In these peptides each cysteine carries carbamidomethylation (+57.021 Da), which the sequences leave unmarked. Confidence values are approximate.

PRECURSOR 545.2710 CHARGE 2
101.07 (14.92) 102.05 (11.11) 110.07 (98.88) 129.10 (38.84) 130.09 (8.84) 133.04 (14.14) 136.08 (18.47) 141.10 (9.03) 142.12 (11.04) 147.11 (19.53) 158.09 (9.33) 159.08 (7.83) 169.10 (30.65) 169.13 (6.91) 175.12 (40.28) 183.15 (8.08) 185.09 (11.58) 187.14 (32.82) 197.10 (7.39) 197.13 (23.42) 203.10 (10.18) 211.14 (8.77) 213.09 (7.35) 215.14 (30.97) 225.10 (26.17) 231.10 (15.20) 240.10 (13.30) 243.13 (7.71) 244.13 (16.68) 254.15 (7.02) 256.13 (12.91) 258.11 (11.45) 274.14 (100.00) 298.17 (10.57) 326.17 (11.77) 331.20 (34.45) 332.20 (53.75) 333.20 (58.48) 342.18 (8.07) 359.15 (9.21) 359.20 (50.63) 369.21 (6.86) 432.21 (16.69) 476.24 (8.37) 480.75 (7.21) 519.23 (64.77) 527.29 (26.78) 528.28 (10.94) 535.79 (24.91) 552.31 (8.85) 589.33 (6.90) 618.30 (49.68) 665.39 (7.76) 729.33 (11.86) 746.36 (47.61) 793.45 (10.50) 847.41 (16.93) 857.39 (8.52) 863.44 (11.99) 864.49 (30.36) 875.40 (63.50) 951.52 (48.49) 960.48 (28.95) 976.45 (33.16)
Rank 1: LTEQVCPSR, probability 99%
Modifications: only the fixed ones; Molecular formula: C44H76N14O16S; Calculated mass: 1088.5284 Da; Precursor error: -0.9 ppm; Cleavages seen: 7 of 8
Assignments: 101.07 immonium Q, 102.05 immonium E, 133.04 immonium C(cam), 158.09 y_1-NH3, 175.12 y_1, 187.14 a_2, 197.13 b_2-H2O, 215.14 b_2, 326.17 b_3-H2O, 342.18 y_3-NH3, 359.15 int(TEQ), 359.20 y_3, 519.23 y_4, 618.30 y_5, 729.33 y_6-NH3, 746.36 y_6, 857.39 y_7-H2O, 875.40 y_7, 976.45 y_8

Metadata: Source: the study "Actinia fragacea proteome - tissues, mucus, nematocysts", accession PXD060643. Species sampled: Actinia fragacea. Sample conditions: extract: SDT buffer protein extract, trypsin digest. Digested with trypsin. Note that the data were acquired on Q Exactive HF with HCD fragmentation.